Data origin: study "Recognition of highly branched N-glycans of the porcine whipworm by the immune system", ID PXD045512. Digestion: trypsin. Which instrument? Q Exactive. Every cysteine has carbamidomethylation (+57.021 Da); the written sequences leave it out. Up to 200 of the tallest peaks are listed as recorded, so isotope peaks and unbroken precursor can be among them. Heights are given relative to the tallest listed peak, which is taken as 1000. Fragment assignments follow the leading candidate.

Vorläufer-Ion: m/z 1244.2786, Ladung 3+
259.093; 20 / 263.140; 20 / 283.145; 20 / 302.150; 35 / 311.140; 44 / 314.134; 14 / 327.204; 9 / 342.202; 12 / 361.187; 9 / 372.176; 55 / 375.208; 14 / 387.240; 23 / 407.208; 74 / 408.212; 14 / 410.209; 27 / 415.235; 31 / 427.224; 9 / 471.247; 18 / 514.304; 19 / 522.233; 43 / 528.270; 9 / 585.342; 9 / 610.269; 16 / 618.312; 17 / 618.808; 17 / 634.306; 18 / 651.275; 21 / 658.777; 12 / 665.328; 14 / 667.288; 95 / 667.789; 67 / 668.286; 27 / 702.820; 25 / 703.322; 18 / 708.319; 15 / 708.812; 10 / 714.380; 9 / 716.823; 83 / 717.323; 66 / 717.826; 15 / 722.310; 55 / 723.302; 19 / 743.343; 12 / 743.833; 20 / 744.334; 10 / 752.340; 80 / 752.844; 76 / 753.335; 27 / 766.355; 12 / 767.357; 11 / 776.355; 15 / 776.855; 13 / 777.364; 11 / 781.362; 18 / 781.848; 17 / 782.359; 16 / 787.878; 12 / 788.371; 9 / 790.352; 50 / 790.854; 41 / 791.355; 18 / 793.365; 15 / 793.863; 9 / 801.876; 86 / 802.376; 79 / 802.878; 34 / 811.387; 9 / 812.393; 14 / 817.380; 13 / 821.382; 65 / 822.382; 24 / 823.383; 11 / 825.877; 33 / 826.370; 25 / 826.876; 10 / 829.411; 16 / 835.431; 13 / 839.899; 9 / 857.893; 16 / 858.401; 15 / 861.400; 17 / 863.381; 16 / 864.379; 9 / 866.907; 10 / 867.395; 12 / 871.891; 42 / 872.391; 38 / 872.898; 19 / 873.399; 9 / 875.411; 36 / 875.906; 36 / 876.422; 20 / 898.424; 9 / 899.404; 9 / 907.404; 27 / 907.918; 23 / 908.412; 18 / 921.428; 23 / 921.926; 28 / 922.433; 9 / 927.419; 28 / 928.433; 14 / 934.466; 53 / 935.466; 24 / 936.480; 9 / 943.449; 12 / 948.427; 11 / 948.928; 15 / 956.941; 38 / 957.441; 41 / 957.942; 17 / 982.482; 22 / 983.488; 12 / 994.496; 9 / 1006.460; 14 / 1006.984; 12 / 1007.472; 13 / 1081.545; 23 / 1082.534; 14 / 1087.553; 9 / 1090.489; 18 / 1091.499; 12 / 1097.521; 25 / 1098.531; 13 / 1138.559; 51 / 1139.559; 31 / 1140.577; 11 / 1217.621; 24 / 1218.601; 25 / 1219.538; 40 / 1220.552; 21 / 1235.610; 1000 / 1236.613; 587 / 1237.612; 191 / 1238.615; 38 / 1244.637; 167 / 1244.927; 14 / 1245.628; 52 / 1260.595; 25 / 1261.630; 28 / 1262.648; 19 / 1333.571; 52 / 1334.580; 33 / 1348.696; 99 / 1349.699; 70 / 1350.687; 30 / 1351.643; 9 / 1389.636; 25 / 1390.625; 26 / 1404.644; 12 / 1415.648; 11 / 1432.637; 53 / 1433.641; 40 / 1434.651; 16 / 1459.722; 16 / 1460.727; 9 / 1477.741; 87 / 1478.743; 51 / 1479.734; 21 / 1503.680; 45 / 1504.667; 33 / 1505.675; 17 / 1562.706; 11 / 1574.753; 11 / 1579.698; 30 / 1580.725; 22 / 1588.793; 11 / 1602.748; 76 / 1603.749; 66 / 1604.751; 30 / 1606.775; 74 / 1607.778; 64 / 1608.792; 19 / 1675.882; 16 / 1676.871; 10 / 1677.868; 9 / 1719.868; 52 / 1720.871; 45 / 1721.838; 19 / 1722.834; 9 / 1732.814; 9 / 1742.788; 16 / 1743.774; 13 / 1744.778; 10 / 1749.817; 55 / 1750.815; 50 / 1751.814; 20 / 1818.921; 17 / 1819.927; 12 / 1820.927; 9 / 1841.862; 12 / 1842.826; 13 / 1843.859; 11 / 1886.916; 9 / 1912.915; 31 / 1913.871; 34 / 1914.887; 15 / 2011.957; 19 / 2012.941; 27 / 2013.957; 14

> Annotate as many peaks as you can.
407.208  y3
522.233  y4
651.275  y5
722.310  y6
821.382  y7
934.466  y8
1081.545  y9
1138.559  y10
1235.610  y11
618.312  y11(2+)
1348.696  y12
1477.741  y13
1606.775  y14
1719.868  y15
1818.921  y16
835.431  b8
1097.521  b10
1260.595  b11
1389.636  b12
1503.680  b13
752.340  b13(2+)
1602.748  b14
801.876  b14(2+)
1749.817  b15
875.411  b15(2+)
956.941  b16(2+)
2011.957  b17
1218.601  y11-NH3
1459.722  y13-H2O
743.343  b13-H2O(2+)
743.833  b13-NH3(2+)
793.365  b14-NH3(2+)
866.907  b15-NH3(2+)
948.427  b16-NH3(2+)
1574.753  a14
259.093  int EE
263.140  int YV
283.145  int FY-CO
302.150  int PGF
311.140  int FY
314.134  int PTD
342.202  int VLE
361.187  int NVF
372.176  int LEE
410.209  int VFY
415.235  int IPGF
471.247  int VLEE
514.304  int PGFIV
528.270  int PTDLT
585.342  int PGFIVA
665.328  int PTDLTH
408.212  y3 isotope
618.808  y11(2+) isotope
744.334  b13-NH3(2+) isotope
752.844  b13(2+) isotope
793.863  b14-NH3(2+) isotope
802.376  b14(2+) isotope
802.878  b14(2+) 2nd isotope
822.382  y7 isotope
823.383  y7 2nd isotope
875.906  b15(2+) isotope
935.466  y8 isotope
948.928  b16-NH3(2+) isotope
957.441  b16(2+) isotope
957.942  b16(2+) 2nd isotope
1098.531  b10 isotope
1139.559  y10 isotope
1236.613  y11 isotope
1237.612  y11 2nd isotope
1238.615  y11 3rd isotope
1349.699  y12 isotope
1460.727  y13-H2O isotope
1478.743  y13 isotope
1479.734  y13 2nd isotope
1603.749  b14 isotope
1604.751  b14 2nd isotope
1607.778  y14 isotope
1608.792  y14 2nd isotope
1720.871  y15 isotope
1750.815  b15 isotope
1751.814  b15 2nd isotope
1819.927  y16 isotope
1820.927  y16 2nd isotope

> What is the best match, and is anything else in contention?
AVPTDLTHFDYENVFYVLEEIPGFIVAEDMTR
Confidence in the match: fairly high